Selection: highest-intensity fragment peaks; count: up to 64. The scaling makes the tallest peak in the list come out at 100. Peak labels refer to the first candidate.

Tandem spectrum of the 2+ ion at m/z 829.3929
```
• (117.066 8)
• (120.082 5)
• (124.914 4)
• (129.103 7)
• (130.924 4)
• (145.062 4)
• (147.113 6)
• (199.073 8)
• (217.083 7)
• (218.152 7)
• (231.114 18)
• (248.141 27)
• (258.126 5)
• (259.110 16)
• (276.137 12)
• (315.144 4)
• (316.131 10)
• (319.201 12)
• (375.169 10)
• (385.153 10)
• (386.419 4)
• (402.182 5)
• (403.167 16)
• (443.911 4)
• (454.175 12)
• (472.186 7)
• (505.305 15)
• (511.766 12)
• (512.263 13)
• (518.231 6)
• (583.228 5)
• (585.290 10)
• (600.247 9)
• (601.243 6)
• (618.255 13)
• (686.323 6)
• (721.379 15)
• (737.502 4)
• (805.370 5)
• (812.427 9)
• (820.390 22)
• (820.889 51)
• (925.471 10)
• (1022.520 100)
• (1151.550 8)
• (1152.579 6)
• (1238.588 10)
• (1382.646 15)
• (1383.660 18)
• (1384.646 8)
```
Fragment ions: 147.113 y1; 218.152 y2; 319.201 y3; 505.305 y5; 721.379 y7; 925.471 y9; 1022.520 y10; 511.766 y10++; 1151.550 y11; 1238.588 y12; 1382.646 y14; 276.137 b2; 129.103 y1-H2O; 258.126 b2-H2O; 259.110 b2-NH3; 315.144 b3-H2O; 316.131 b3-NH3; 402.182 b4-H2O; 403.167 b4-NH3; 618.255 b6-H2O; 248.141 a2; 820.390 prec-H2O++; 820.889 prec-NH3++; 117.066 internal GS-CO; 145.062 internal GS; 199.073 internal SE-H2O; 217.083 internal SE; 518.231 internal PGFSE; 120.082 immonium F; 1383.660 y14 iso1
Leading candidate: QFGSSEPGFSESVTAK [99%]
Cleavages seen: 10 of 15
Protein match: Cytidylyltransferase (DEACI_2066, A0A8S0WI83)
Protein positions: 132-147

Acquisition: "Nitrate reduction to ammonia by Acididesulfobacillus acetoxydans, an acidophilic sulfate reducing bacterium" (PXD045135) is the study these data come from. Biological source: Acididesulfobacillus acetoxydans. Experimental condition: strain: DSM 29876; material: cells; medium: anoxic basal medium with glycerol and yeast extract; time: mid-exponential phase; treatment: nitrate as electron acceptor (20 mM nitrate). The proteins were cleaved with trypsin. The fragmentation method was HCD, and the measurements were made on Orbitrap Exploris 480.